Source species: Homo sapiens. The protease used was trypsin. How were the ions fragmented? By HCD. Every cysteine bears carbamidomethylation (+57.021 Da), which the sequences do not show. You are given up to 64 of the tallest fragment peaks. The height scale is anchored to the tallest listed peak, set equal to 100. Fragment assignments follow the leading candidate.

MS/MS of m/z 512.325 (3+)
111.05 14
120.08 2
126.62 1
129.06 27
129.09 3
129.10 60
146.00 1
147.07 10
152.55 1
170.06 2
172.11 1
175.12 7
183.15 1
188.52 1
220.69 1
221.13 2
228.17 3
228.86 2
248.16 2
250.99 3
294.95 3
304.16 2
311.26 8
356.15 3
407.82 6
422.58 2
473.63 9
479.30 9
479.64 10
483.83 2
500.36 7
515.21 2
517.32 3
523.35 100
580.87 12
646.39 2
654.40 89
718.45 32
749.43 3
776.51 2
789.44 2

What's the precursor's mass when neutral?
It comes to 1533.953 Da, via (m/z − 1.00728) × 3.

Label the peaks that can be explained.
175.12 is y1, 500.36 is y4, 776.51 is y6, 523.35 is y8^2, 580.87 is y9^2, 654.40 is y10^2, 718.45 is y11^2, 479.30 is y11^3, 228.17 is b2, 120.08 is Imm-F, 479.64 is y11^3 iso1

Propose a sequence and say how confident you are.
VKFDIRYIVLLR (secure)